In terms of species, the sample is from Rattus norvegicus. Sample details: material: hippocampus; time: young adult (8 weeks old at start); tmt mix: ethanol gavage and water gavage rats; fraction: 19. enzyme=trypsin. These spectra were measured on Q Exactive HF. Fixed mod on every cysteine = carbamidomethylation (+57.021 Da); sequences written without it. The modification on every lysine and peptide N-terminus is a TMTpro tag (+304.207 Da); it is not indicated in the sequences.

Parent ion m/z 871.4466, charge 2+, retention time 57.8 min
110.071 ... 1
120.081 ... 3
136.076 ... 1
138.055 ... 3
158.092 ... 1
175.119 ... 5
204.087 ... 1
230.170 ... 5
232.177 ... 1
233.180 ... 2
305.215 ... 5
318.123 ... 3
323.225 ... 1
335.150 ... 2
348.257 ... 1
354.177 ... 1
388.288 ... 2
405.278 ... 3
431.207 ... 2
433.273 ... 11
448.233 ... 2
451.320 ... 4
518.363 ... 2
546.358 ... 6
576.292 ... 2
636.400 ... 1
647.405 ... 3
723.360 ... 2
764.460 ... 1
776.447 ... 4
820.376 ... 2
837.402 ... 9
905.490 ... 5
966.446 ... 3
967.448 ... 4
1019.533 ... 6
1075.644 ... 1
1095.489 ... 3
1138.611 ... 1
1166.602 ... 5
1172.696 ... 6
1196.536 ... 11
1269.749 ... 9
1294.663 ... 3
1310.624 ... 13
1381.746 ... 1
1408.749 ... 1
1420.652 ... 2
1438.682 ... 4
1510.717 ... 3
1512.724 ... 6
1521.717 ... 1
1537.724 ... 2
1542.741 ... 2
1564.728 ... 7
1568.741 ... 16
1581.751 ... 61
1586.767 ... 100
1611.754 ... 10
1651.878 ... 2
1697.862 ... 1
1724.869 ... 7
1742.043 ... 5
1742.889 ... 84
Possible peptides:
- QITEENFQLCR - secure, 99%
Modifications: only the fixed ones; Matched intensity: 22%; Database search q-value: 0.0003; Source protein: Sacsin (Sacs, D4A1D3); Protein positions: 2425-2435; Neutral mass: 1740.879 Da
Fragment ions:
- Imm-F, 120.081
- y1-NH3, 158.092
- y1, 175.119
- tag ion, 305.215
- y2-NH3, 318.123
- y2, 335.150
- a1, 405.278
- y3-NH3, 431.207
- b1, 433.273
- y3, 448.233
- a2, 518.363
- b2, 546.358
- y4, 576.292
- b3, 647.405
- y5, 723.360
- b4, 776.447
- y6-NH3, 820.376
- y6, 837.402
- b5, 905.490
- y7, 966.446
- b6, 1019.533
- y8, 1095.489
- a7, 1138.611
- b7, 1166.602
- y9, 1196.536
- b8, 1294.663